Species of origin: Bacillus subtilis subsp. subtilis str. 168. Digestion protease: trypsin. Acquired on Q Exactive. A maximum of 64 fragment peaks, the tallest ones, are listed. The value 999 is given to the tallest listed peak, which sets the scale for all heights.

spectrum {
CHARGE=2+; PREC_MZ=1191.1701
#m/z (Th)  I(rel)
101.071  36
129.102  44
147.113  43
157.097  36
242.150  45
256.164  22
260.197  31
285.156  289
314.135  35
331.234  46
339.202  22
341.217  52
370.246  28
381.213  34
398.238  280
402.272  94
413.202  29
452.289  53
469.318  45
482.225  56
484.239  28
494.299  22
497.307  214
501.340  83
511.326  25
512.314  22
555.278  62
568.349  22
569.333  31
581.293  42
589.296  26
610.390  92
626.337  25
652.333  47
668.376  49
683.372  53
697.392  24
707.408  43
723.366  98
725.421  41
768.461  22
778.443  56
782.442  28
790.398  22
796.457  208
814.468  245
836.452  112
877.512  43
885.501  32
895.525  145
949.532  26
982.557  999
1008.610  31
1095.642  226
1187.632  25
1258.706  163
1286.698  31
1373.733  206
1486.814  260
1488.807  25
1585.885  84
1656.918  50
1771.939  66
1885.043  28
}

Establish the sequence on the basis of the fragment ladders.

The precursor is at m/z 1191.1701, its charge is 2+, and its neutral mass is 2380.326 Da.

We read the y series from the C-terminus, starting from water plus a proton (19.018):
y1 147.113: +128.095 = K
y2 260.197: +113.084 = L/I
y3 331.234: +71.037 = A
y4 402.272: +71.038 = A
y5 501.340: +99.068 = V
y ion 814.468: +313.128 = an unresolved gap
y ion 885.501: +71.033 = A
y ion 982.557: +97.056 = P
y ion 1095.642: +113.085 = L/I
y ion 1258.706: +163.064 = Y
y ion 1373.733: +115.027 = D
y ion 1486.814: +113.081 = L/I
y ion 1585.885: +99.071 = V
y ion 1656.918: +71.033 = A
y ion 1771.939: +115.021 = D
Last y -> MH+ (whole peptide): 609.39 = an unresolved gap

b series, read from the N-terminus, starting from a proton (1.007):
b ion 157.097: +156.090 = maybe R, or G + V; order not shown
b ion 285.156: +128.059 = Q
b ion 398.238: +113.082 = L/I
b ion 497.307: +99.069 = V
b ion 610.390: +113.083 = L/I
b ion 725.421: +115.031 = D
b ion 796.457: +71.036 = A
b ion 895.525: +99.068 = V
b ion 1008.610: +113.085 = L/I
b ion 1286.698: +278.088 = maybe D + Y, or M + M(+15.99); order not shown

These singly charged ions give only part of the sequence: [gap 156.090]QLVLDAVLDYLPA[gap 313.128]VAALK. Each L may be isoleucine.

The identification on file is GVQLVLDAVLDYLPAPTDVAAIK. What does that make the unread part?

Gap 156.090 -> GV (156.090)
Gap 313.128 -> PTD (313.127)
The peptide's calculated mass is 2380.325 Da.

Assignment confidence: confident
Fragment assignments:
- 982.557: y10
- 285.156: b3
- 398.238: b4
- 1486.814: y14
- 814.468: y8
- 1095.642: y11
- 497.307: b5
- 796.457: b8
- 1373.733: y13
- 1258.706: y12
- 895.525: b9
- 402.272: y4
- 610.390: b6
- 1585.885: y15
- 501.340: y5
- 1771.939: y17
- 555.278: internal-PTDVAA
- 778.443: b8-H2O
- 482.225: internal-PAPTD
- 341.217: internal-VQL
- 1656.918: y16
- 331.234: y3
- 242.150: internal-QL
- 129.102: a2
- 707.408: b7-H2O
- 147.113: y1
- 877.512: b9-H2O
- 581.293: internal-PAPTDV
- 725.421: b7
- 101.071: Imm-Q
- 157.097: b2
- 314.135: internal-PTD
- 381.213: b4-NH3
- 885.501: y9
- 260.197: y2
- 1008.610: b10
- 1286.698: b12
- 413.202: internal-PTDV
- 1885.043: y18
- 370.246: a4
- 484.239: internal-PTDVA
- 768.461: a8
- 256.164: internal-AAI